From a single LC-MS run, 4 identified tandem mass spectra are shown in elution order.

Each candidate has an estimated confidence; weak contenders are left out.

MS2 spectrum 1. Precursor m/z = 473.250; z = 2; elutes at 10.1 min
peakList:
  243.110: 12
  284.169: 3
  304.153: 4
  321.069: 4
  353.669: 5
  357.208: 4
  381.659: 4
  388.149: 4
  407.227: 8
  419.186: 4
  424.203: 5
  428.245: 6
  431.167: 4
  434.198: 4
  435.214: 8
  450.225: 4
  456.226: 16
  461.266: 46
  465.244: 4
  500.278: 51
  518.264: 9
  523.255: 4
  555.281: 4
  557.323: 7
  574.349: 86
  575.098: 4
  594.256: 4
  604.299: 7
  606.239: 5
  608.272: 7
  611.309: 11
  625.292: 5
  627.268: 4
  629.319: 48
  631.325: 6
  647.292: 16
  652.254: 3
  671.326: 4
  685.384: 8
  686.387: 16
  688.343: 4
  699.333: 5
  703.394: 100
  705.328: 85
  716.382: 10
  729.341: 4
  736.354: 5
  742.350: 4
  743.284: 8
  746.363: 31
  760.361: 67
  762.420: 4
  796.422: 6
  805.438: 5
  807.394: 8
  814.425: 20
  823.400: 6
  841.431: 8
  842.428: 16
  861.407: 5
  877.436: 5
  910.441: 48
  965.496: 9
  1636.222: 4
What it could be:
- NQEISNLK (prob. 90%)
Explained peaks: 461.27: y_4; 574.35: y_5; 703.39: y_6; 243.11: b_2; 357.21: y_3-NH3; 557.32: y_5-NH3; 685.38: y_6-H2O; 814.43: y_7-NH3; 407.23: y_7-H2O 2+

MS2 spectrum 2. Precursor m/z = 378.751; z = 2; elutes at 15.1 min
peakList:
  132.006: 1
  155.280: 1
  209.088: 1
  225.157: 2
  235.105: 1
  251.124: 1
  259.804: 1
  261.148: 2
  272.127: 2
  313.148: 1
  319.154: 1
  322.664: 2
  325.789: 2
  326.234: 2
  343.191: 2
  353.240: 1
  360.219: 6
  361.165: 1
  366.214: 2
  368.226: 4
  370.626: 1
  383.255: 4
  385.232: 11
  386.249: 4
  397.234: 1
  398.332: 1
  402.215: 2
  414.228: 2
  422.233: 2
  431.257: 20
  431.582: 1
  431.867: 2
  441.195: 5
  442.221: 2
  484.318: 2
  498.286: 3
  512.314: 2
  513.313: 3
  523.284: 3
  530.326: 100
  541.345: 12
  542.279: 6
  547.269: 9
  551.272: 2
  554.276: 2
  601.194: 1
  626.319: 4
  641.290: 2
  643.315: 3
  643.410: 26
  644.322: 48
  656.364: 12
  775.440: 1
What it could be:
- LIVAVNK (prob. 90%)
Explained peaks: 360.22: y_3; 431.26: y_4; 530.33: y_5; 643.41: y_6; 343.19: y_3-NH3; 414.23: y_4-NH3; 513.31: y_5-NH3

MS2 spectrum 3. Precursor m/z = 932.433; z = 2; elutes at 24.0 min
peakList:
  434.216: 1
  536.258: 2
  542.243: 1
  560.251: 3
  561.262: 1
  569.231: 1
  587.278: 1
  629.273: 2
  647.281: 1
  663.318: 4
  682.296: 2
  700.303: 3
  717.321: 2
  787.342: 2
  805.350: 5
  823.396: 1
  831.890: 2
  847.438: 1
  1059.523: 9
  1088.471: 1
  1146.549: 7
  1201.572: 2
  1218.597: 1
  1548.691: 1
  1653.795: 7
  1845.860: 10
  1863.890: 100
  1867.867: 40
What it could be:
- TTIDESASPDAIQTVC(+57.02)R (prob. 99%)
Explained peaks: 434.22: y_3; 663.32: y_5; 847.44: y_7; 1059.52: y_9; 1146.55: y_10; 717.32: y_13 2+; 1548.69: y_14; 560.25: b_5; 647.28: b_6; 805.35: b_8; 1088.47: b_11; 542.24: b_5-H2O; 629.27: b_6-H2O; 700.30: b_7-H2O; 787.34: b_8-H2O

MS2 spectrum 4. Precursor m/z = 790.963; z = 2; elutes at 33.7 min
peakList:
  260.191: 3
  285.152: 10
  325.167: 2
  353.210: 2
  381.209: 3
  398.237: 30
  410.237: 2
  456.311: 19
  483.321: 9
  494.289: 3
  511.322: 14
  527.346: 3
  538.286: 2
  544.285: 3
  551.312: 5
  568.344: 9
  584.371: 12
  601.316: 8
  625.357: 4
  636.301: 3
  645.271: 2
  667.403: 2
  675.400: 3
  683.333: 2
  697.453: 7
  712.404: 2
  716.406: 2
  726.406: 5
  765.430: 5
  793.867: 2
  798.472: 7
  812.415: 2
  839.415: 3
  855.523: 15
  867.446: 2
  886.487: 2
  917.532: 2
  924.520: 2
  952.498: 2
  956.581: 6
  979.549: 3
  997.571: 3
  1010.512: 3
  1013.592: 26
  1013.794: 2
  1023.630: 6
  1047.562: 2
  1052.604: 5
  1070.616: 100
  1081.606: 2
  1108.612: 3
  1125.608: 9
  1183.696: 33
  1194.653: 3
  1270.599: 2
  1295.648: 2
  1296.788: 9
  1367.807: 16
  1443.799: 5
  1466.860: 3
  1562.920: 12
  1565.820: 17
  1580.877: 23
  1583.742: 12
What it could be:
- NVALIGGTGTLGAPVLK (prob. 99%)
Explained peaks: 260.19: y_2; 456.31: y_4; 527.35: y_5; 584.37: y_6; 697.45: y_7; 855.52: y_9; 956.58: y_10; 1013.59: y_11; 1070.62: y_12; 1183.70: y_13; 1296.79: y_14; 1367.81: y_15; 1466.86: y_16; 285.15: b_3; 398.24: b_4; 511.32: b_5; 568.34: b_6; 625.36: b_7; 726.41: b_8; 997.57: b_11; 1125.61: b_13; 1052.60: y_12-H2O; 675.40: y_15-H2O 2+; 381.21: b_4-NH3; 494.29: b_5-NH3; 551.31: b_6-NH3; 765.43: b_9-H2O; 867.45: b_10-NH3; 979.55: b_11-H2O; 1108.61: b_13-NH3

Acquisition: In terms of species, the sample is from Periconia digitata. Digested with trypsin. Mass spectrometer used: timsTOF Pro.